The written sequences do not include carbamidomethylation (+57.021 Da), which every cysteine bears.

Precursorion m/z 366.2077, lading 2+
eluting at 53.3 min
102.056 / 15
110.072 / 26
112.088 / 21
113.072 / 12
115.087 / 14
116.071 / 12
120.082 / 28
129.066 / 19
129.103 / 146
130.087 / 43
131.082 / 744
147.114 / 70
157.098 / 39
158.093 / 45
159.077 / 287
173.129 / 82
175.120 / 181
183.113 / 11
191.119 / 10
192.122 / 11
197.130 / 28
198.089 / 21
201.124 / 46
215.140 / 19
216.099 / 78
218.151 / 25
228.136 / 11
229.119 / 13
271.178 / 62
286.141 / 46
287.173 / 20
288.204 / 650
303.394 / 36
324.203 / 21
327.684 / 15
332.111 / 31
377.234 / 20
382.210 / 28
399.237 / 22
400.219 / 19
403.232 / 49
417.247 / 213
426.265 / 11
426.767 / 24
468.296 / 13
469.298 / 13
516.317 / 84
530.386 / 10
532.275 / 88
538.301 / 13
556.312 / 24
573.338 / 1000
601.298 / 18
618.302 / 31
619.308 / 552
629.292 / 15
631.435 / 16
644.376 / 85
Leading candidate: SAGVELR 0.99
Modified residues: none
Elemental formula: C30H54N10O11
Calculated monoisotopic mass: 730.3974 Da
Error: +4.8 ppm
Share of listed intensity explained: 74%
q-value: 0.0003
Precursor neutral mass: 730.401 Da
Ion assignments:
* 102.06 = Imm-E
* 112.09 = Imm-R-NH3
* 129.07 = internal AG
* 129.10 = internal GV-CO
* 131.08 = a2+
* 157.10 = internal GV
* 158.09 = y1-NH3+
* 159.08 = b2+
* 175.12 = y1+
* 198.09 = b3-H2O+
* 201.12 = internal VE-CO
* 216.10 = b3+
* 228.14 = internal AGV
* 229.12 = internal VE
* 271.18 = y2-NH3+
* 286.14 = internal GVE
* 287.17 = y5++
* 288.20 = y2+
* 399.24 = y3-H2O+
* 400.22 = y3-NH3+
* 417.25 = y3+
* 516.32 = y4+
* 556.31 = y5-NH3+
* 573.34 = y5+
* 644.38 = y6+

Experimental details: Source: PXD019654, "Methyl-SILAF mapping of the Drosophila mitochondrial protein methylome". The sample derives from Drosophila melanogaster. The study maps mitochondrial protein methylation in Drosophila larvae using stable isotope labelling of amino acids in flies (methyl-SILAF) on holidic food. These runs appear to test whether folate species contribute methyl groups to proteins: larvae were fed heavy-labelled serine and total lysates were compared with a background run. Enzyme used for proteolysis: trypsin. Method used for fragmentation: HCD.